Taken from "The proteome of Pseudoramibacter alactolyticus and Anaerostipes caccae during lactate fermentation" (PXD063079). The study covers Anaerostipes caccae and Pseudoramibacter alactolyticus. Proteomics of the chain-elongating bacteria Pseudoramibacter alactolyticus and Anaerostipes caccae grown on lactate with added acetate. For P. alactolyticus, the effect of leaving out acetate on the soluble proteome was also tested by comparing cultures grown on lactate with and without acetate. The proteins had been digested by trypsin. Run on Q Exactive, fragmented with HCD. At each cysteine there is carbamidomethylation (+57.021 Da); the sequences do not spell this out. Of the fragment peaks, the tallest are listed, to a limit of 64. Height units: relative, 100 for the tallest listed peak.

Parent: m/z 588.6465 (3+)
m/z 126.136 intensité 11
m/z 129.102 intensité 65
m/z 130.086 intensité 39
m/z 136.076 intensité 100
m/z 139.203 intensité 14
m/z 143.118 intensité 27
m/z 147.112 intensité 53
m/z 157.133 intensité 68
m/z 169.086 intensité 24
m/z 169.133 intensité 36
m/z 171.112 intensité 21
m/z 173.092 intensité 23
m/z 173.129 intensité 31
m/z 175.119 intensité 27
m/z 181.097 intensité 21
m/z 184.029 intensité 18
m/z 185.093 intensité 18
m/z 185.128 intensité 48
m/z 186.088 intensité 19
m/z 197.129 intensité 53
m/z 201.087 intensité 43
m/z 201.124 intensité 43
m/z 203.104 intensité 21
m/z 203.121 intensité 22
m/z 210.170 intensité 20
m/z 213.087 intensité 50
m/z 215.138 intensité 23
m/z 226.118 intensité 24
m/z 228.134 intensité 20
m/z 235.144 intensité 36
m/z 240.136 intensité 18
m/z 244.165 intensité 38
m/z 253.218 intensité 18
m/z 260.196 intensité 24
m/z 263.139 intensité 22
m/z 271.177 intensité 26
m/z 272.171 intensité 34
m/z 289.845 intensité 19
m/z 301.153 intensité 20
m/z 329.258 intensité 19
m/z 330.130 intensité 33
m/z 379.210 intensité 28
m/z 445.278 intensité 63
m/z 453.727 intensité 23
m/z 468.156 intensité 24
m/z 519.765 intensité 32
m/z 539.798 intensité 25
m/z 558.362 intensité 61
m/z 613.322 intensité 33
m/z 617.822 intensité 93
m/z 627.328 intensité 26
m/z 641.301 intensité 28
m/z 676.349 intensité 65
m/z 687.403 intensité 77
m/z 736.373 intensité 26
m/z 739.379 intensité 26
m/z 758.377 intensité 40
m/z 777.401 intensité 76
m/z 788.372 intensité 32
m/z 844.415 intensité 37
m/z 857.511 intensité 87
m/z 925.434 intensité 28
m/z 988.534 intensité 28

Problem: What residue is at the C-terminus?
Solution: It is lysine (K).

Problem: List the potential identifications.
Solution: {"VYTSPDIMGIELGGALK": 0.99}

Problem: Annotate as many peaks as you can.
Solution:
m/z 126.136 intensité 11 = ?
m/z 129.102 intensité 65 = y1-H2O
m/z 130.086 intensité 39 = y1-NH3
m/z 136.076 intensité 100 = imm(Y)
m/z 139.203 intensité 14 = ?
m/z 143.118 intensité 27 = ?
m/z 147.112 intensité 53 = y1
m/z 157.133 intensité 68 = ?
m/z 169.086 intensité 24 = ?
m/z 169.133 intensité 36 = ?
m/z 171.112 intensité 21 = ?
m/z 173.092 intensité 23 = ?
m/z 173.129 intensité 31 = ?
m/z 175.119 intensité 27 = ?
m/z 181.097 intensité 21 = ?
m/z 184.029 intensité 18 = ?
m/z 185.093 intensité 18 = ?
m/z 185.128 intensité 48 = ?
m/z 186.088 intensité 19 = internal-GGA
m/z 197.129 intensité 53 = ?
m/z 201.087 intensité 43 = ?
m/z 201.124 intensité 43 = ?
m/z 203.104 intensité 21 = ?
m/z 203.121 intensité 22 = ?
m/z 210.170 intensité 20 = ?
m/z 213.087 intensité 50 = ?
m/z 215.138 intensité 23 = ?
m/z 226.118 intensité 24 = ?
m/z 228.134 intensité 20 = internal-LGG
m/z 235.144 intensité 36 = a2
m/z 240.136 intensité 18 = ?
m/z 244.165 intensité 38 = ?
m/z 253.218 intensité 18 = ?
m/z 260.196 intensité 24 = y2
m/z 263.139 intensité 22 = b2
m/z 271.177 intensité 26 = ?
m/z 272.171 intensité 34 = ?
m/z 289.845 intensité 19 = ?
m/z 301.153 intensité 20 = ?
m/z 329.258 intensité 19 = ?
m/z 330.130 intensité 33 = ?
m/z 379.210 intensité 28 = ?
m/z 445.278 intensité 63 = y5
m/z 453.727 intensité 23 = ?
m/z 468.156 intensité 24 = ?
m/z 519.765 intensité 32 = ?
m/z 539.798 intensité 25 = ?
m/z 558.362 intensité 61 = y6
m/z 613.322 intensité 33 = ?
m/z 617.822 intensité 93 = ?
m/z 627.328 intensité 26 = ?
m/z 641.301 intensité 28 = ?
m/z 676.349 intensité 65 = ?
m/z 687.403 intensité 77 = y7
m/z 736.373 intensité 26 = ?
m/z 739.379 intensité 26 = ?
m/z 758.377 intensité 40 = b7-H2O
m/z 777.401 intensité 76 = ?
m/z 788.372 intensité 32 = ?
m/z 844.415 intensité 37 = ?
m/z 857.511 intensité 87 = y9
m/z 925.434 intensité 28 = ?
m/z 988.534 intensité 28 = ?

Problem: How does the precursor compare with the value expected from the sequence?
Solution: Against the calculated m/z of 588.6465, the error is +0.1 ppm.

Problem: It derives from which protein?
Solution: Glycerol-3-phosphate dehydrogenase [NAD(P)+] (gpsA, B0MEA8, Anaerostipes caccae), residues 173 to 189.